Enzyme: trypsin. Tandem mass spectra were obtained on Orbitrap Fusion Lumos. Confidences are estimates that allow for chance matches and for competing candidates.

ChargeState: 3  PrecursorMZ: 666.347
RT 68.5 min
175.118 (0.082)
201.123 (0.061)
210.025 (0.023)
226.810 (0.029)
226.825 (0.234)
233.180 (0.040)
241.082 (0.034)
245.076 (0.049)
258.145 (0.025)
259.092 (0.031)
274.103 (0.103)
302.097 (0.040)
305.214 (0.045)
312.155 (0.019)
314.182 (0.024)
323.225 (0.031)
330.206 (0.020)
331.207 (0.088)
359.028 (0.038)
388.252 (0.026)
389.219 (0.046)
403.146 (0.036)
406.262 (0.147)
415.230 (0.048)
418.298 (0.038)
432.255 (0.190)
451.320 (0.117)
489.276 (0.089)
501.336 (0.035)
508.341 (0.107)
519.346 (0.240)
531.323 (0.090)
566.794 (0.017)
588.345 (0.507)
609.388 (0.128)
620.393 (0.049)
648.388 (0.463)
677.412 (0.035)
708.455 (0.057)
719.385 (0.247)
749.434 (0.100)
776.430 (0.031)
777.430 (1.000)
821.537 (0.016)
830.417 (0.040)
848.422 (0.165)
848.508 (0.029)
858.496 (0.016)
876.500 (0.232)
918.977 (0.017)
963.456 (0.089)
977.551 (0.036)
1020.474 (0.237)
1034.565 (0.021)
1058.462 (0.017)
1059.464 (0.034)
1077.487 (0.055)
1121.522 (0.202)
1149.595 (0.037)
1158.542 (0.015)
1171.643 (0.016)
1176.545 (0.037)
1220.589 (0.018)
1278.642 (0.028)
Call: [TMTpro]-TLEEVTGDQ[Deamidated]MGVTGVR - almost certain
Modified residues: a TMTpro tag on the N-terminus and deamidation on Q9
Share of listed intensity explained: 78%
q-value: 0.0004
Precursor neutral mass: 1996.019 Da
Order taken from the database: G14-V15
Ion assignments: [(175.118, "y1"), (201.123, "internal VT"), (241.082, "internal EE-H2O"), (245.076, "internal DQ[Deamidated]"), (258.145, "internal VTG"), (259.092, "internal EE"), (274.103, "internal TGD"), (302.097, "internal GDQ[Deamidated]"), (305.214, "intact tag"), (314.182, "y3-NH3"), (331.207, "y3"), (403.146, "internal TGDQ[Deamidated]"), (406.262, "b1"), (415.230, "y4-NH3"), (432.255, "y4"), (501.336, "b2-H2O"), (519.346, "b2"), (531.323, "y5"), (588.345, "y6"), (620.393, "a3"), (648.388, "b3"), (719.385, "y7"), (749.434, "a4"), (777.430, "b4"), (830.417, "y8-H2O"), (848.422, "y8"), (848.508, "a5"), (876.500, "b5"), (963.456, "y9"), (977.551, "b6"), (1020.474, "y10"), (1034.565, "b7"), (1121.522, "y11"), (1149.595, "b8"), (1220.589, "y12"), (1278.642, "b9")]